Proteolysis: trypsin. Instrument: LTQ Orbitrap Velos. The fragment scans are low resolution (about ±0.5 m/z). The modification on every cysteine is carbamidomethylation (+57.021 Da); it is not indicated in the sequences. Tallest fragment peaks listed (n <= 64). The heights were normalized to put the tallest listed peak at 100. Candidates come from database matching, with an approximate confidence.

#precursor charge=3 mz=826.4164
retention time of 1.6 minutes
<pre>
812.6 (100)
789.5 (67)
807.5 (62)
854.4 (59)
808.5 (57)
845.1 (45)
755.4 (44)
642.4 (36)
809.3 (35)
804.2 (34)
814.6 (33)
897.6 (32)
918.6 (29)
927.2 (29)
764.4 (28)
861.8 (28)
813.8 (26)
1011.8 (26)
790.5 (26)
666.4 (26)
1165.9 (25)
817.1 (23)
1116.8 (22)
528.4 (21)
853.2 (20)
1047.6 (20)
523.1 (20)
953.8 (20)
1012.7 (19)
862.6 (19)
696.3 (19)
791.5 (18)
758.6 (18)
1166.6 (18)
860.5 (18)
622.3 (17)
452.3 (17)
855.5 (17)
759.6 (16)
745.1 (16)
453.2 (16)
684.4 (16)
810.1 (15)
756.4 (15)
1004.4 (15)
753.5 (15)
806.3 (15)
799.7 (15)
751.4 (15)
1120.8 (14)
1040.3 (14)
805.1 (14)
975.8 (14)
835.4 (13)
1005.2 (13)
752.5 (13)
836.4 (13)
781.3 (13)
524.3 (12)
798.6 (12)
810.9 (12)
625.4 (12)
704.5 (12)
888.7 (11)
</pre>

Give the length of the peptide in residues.
Its length is 24 residues.

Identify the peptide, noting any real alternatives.
(-17.03)-QVGMATLAVPIHSAEEAFNPNAVK [confident, 99%]

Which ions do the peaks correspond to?
812.6 y15 2+, 789.5 y7, 854.4 b9, 845.1 b17 2+, 755.4 b8, 642.4 y6, 897.6 y17 2+, 918.6 b18 2+, 790.5 y7 isotope, 1116.8 b22 2+, 528.4 y5, 860.5 y8, 855.5 b9 isotope, 745.1 b15 2+, 684.4 b7, 756.4 b8 isotope, 1040.3 y20 2+, 975.8 b19 2+, 625.4 y6-NH3

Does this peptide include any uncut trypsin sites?
No missed cleavages.

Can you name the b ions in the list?
b7, b8, b9, b15, b17, b18, b19 and b22.

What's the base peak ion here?
Peak m/z 812.6 -> y15 2+: the last 15 residues (PIHSAEEAFNPNAVK), charge 2+.

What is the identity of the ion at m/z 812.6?
Peak m/z 812.6 -> y15 2+: the last 15 residues (PIHSAEEAFNPNAVK), charge 2+.